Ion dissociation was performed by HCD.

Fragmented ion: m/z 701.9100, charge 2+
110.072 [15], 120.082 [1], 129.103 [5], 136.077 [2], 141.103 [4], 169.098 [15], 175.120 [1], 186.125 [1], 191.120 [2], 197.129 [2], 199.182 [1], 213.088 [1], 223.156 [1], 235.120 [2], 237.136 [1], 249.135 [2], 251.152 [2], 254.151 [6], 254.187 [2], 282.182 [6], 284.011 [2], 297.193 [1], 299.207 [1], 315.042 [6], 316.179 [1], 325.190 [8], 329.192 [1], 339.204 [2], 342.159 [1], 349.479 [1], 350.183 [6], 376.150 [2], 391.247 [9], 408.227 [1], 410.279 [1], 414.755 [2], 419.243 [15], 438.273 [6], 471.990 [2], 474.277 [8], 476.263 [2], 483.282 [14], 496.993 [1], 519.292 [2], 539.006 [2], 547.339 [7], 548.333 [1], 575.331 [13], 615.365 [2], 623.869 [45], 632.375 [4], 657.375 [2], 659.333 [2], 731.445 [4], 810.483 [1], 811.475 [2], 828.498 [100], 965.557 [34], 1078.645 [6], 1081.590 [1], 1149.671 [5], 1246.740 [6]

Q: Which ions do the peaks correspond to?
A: y1 +R = 175.120 | y5 = 519.292 | y6 +L = 632.375 | y7 +V = 731.445 | y8 +P = 828.498 | y8^2 = 414.755 | y9 +H = 965.557 | y9^2 = 483.282 | y10 +I = 1078.645 | y11 +A = 1149.671 | y12 +P = 1246.740 | y12^2 = 623.869 | b3 +GVP = 254.151 | b4 +A = 325.190 | b5 +I = 438.273 | b6 +H = 575.331 | y8-H2O = 810.483 | y8-NH3 = 811.475 | y9-H2O^2 = 474.277 | a2 = 129.103 | a4 = 297.193 | a5 = 410.279 | a6 = 547.339 | internal PA-CO = 141.103 | internal PA = 169.098 | internal VP = 197.129 | internal IH-CO = 223.156 | internal HP = 235.120 | internal IH = 251.152 | internal PAI = 282.182 | internal PAIH = 419.243 | internal PAIHPV = 615.365 | Imm-H = 110.072

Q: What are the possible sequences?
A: GVPAIHPVLSGLSR, probability 90%

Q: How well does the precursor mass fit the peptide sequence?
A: The calculated m/z comes out at 701.9119, for an error of -2.7 ppm.

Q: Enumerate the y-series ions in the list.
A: y1, y5, y6, y7, y8, y9, y10, y11 and y12.

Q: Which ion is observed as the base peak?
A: Peak m/z 828.498 -> y8: the last 8 residues (PVLSGLSR), charge 1+.